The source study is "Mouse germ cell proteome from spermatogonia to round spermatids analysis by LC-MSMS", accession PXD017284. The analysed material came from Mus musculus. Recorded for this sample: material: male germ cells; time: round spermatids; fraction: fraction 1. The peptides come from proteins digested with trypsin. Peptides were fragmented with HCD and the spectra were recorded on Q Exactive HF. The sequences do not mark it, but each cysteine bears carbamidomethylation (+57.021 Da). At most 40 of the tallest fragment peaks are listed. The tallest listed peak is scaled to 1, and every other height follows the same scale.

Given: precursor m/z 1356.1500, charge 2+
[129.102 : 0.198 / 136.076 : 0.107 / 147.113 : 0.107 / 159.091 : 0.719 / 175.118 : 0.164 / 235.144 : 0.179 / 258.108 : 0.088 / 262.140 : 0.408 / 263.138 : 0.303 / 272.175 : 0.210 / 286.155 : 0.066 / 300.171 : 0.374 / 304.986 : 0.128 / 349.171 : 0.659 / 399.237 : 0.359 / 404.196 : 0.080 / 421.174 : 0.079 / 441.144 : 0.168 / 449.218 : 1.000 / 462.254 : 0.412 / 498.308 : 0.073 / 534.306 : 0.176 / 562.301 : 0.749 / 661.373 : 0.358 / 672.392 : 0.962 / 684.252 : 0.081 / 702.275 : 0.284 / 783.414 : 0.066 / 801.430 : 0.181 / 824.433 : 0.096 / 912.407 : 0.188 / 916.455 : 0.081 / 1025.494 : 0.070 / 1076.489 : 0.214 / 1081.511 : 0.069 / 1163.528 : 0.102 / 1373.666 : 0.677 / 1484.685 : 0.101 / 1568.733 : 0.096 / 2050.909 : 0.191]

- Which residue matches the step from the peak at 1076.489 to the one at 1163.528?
  They sit 87.039 apart, and that matches serine (S) (residue mass 87.032).

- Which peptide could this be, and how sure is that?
  YVWLVYEQEQPLSCDEPILSN[Deamidated]K [98%]

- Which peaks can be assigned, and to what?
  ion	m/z
y1-H2O	129.102
immonium Y	136.076
y1	147.113
immonium W	159.091
a2	235.144
internal EQ	258.108
y2	262.140
b2	263.138
internal WL-CO	272.175
internal VW	286.155
internal WL	300.171
y3	349.171
internal VWL	399.237
internal YEQ	421.174
b3	449.218
y4	462.254
internal VWLV	498.308
a4	534.306
b4	562.301
b5	661.373
y6	672.392
internal PLSCDE	702.275
y7-H2O	783.414
y7	801.430
b6	824.433
y8	916.455
y9	1076.489
y10	1163.528
y12	1373.666
y13-NH3	1484.685
y17	2050.909

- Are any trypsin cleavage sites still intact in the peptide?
  Count: 0.

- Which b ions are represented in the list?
  b2, b3, b4, b5 and b6.

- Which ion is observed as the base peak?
  You are looking at b3 at m/z 449.218, which corresponds to the first 3 residues (YVW), charge 1+.

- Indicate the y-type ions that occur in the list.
  y1, y2, y3, y4, y6, y7, y8, y9, y10, y12 and y17.